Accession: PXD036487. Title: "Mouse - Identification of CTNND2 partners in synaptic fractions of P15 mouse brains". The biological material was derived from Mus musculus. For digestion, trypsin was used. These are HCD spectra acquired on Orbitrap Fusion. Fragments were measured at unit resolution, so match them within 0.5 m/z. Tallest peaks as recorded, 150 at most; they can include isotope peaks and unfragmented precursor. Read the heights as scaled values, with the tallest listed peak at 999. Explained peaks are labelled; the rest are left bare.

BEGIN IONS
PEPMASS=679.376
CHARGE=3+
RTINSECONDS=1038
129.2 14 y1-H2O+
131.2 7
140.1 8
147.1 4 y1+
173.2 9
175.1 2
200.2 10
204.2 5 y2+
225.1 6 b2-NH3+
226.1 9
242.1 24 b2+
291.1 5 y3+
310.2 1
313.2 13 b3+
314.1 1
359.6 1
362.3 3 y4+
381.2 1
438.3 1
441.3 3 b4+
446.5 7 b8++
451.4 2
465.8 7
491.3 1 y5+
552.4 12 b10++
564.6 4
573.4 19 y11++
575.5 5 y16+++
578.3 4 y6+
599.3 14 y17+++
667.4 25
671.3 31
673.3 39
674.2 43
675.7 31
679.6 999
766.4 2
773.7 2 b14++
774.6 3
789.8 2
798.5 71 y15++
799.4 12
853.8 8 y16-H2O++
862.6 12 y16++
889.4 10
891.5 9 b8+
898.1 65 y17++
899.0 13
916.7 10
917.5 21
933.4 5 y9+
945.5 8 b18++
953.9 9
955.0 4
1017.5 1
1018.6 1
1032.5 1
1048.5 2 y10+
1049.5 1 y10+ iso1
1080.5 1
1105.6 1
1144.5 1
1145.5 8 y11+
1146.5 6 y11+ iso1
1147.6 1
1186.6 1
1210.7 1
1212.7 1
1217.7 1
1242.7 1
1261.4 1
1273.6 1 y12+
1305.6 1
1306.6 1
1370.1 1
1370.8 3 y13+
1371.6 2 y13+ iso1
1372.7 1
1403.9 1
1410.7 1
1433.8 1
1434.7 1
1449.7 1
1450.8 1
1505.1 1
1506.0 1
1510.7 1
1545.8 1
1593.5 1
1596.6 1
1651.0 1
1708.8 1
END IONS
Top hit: IQAKPKPKPN(+0.98)QNLSEASGK
Conf.: good
Alternatives: IQAKPKPKPNQN(+0.98)LSEASGK (speculative)
Positional isomers that this scan does not fully resolve.
Molecular formula: C88H150N26O29 | Explained intensity: 20% | Bonds covered: 14 of 18 | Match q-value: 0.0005 | Protein match: Synaptopodin (Synpo, Q8CC35) | Protein positions: 692-710 | Organism: Mus musculus | Residues whose order the peaks leave open: I1-Q2, P5-K6, Q11-L13